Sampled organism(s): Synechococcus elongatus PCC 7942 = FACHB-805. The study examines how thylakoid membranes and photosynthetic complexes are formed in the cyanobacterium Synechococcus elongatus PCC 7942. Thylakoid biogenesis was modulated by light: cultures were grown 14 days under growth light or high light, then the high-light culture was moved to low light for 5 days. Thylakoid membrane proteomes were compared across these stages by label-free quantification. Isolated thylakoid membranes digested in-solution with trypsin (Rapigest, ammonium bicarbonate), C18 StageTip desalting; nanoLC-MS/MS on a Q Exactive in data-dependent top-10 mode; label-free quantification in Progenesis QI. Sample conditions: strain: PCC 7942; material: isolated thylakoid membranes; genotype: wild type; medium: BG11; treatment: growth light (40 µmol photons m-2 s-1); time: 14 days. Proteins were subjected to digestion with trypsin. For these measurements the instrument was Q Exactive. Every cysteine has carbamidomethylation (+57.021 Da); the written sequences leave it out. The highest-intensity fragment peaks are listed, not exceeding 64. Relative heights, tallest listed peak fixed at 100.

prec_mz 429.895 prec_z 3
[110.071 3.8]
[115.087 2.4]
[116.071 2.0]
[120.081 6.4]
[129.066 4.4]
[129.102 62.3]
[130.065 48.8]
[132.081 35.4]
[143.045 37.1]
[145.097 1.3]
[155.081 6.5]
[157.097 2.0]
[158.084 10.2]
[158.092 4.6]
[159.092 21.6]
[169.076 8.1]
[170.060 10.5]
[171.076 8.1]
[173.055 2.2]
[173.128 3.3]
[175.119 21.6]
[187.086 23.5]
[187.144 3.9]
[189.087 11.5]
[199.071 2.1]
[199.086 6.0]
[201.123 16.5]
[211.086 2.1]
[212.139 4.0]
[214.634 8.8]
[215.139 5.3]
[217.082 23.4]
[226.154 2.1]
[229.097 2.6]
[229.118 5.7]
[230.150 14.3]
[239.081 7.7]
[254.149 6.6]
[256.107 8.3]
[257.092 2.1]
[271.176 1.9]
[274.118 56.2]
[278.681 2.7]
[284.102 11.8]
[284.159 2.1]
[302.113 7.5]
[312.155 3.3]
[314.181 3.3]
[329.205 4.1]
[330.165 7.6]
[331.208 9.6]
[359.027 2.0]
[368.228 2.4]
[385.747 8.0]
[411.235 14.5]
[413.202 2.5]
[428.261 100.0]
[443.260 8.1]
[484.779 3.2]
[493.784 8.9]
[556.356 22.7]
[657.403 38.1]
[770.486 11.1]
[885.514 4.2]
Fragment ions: 175.119 is y1, 331.208 is y3, 428.261 is y4, 214.634 is y4^2, 556.356 is y5, 278.681 is y5^2, 657.403 is y6, 329.205 is y6^2, 770.486 is y7, 385.747 is y7^2, 885.514 is y8, 443.260 is y8^2, 493.784 is y9^2, 302.113 is b2, 158.092 is y1-NH3, 314.181 is y3-NH3, 411.235 is y4-NH3, 484.779 is y9-H2O^2, 284.102 is b2-H2O, 274.118 is a2, 129.102 is int GV-CO, 155.081 is int PG, 157.097 is int GV, 187.144 is int LT-CO, 189.087 is int TD-CO, 199.071 is int TD-H2O, 201.123 is int DL-CO, 212.139 is int TK-H2O, 215.139 is int LT, 217.082 is int TD, 226.154 is int KP, 229.118 is int DL, 230.150 is int TK, 254.149 is int PGV, 312.155 is int TDL-H2O, 330.165 is int TDL, 159.092 is imm W
Candidate peptides: {"DWTDLTKPGVR": 0.98}
Mods: none | Formula: C57H90N16O18 | Calculated mass: 1286.6619 Da | Explained intensity: 69% | Precursor neutral mass: 1286.663 Da | Order taken from the database: D1-W2, G9-V10